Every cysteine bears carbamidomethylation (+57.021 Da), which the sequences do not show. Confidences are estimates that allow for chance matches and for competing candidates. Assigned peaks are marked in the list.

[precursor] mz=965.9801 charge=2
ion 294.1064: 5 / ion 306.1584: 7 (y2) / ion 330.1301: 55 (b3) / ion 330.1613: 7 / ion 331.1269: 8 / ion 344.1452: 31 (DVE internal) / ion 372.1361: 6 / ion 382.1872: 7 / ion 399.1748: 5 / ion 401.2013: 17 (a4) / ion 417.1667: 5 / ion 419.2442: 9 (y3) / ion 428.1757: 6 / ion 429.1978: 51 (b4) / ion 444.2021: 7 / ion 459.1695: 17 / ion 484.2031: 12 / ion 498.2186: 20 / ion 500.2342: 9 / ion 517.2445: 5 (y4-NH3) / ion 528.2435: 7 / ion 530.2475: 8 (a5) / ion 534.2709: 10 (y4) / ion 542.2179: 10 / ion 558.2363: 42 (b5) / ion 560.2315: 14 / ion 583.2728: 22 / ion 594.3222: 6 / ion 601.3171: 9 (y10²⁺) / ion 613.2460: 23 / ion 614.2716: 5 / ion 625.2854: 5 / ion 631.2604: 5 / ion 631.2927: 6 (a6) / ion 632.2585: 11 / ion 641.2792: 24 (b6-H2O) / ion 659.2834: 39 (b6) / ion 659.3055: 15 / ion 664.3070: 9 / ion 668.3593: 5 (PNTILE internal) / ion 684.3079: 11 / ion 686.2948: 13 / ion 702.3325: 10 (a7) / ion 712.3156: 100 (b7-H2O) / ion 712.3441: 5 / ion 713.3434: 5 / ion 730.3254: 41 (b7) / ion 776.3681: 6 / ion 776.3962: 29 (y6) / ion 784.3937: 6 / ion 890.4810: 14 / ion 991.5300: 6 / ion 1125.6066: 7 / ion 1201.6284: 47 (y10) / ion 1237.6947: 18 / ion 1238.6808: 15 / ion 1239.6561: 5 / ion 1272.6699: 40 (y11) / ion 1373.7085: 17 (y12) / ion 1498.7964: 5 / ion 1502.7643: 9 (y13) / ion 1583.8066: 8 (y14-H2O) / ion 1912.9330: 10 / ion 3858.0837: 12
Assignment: DVDVETAPNTILEDLMR
Reliability: confident
Molecular formula: C81H135N21O31S
Calculated monoisotopic mass: 1929.9354 Da
Error: +5.3 ppm
Explained intensity: 62%
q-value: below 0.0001
Protein: Mannan polymerase II complex anp1 subunit (anp1, O74745)
Protein's organism: Schizosaccharomyces pombe

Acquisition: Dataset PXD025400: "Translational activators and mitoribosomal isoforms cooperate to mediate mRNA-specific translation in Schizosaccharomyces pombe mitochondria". Sample from Schizosaccharomyces pombe 927. Recorded for this sample: material: mitochondria; extract: anti-cMyc immunoprecipitate. The enzyme used for digestion was trypsin. Analysis was carried out on timsTOF Pro.